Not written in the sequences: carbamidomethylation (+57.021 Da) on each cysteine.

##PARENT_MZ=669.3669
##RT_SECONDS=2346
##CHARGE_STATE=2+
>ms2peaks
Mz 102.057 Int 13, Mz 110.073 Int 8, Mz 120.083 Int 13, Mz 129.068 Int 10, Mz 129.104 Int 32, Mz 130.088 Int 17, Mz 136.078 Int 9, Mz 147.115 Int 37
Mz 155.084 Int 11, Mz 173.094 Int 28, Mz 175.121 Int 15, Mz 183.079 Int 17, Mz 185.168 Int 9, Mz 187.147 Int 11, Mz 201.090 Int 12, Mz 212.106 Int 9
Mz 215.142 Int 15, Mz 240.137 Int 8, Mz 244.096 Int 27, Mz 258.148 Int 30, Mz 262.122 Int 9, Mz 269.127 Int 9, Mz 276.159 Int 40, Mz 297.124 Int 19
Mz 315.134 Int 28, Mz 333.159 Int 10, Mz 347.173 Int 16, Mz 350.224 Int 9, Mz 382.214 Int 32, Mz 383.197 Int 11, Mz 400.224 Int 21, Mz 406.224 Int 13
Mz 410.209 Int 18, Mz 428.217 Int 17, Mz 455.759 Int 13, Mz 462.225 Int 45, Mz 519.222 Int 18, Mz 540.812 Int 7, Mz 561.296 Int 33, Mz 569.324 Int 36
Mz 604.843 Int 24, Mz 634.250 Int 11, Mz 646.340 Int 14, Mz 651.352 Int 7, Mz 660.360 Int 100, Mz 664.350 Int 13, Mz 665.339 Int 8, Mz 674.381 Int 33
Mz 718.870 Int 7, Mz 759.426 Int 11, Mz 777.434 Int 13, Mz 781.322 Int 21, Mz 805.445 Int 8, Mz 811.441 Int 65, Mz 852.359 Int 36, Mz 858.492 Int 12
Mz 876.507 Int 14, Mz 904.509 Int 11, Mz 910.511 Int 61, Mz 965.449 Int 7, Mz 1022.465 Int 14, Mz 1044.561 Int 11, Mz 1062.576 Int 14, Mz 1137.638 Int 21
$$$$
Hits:
- EAGGIVHLVGEEK	0.99
Formula: C58H96N16O20
Calculated mass: 1336.6987 Da
Matched intensity: 71%
Bonds covered: 11 of 12
Precursor neutral mass: 1336.719 Da
Fragment annotation: a1 102.06; H immonium 110.07; y1-H2O 129.10; y1-NH3 130.09; y1 147.12; a2 173.09; b2-H2O 183.08; b2 201.09; y2-H2O 258.15; y2 276.16; b4-H2O 297.12; b4 315.13; internal IVH 350.22; a5 400.22; y7 2+ 406.22; b5-H2O 410.21; b5 428.22; y8 2+ 455.76; y4 462.23; y10 2+ 540.81; y5 561.30; y11 2+ 569.32; y12 2+ 604.84; b7-H2O 646.34; parent-H2O 2+ 660.36; b7 664.35; y6 674.38; b8-H2O 759.43; b8 777.43; y7 811.44; b9-H2O 858.49; b9 876.51; y8 910.51; b11-H2O 1044.56; b11 1062.58; y11 1137.64
Likely also present: GADAGLAFDGDGDR/2 at m/z 668.80, with b2 129.07; y1 175.12; b3 244.10; y3 347.17; y5 519.22; y6 634.25; y7 781.32; y8 852.36; y9 965.45; y10 1022.47

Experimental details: Peptides were generated by digestion with trypsin. Acquired on Q Exactive HF-X with HCD.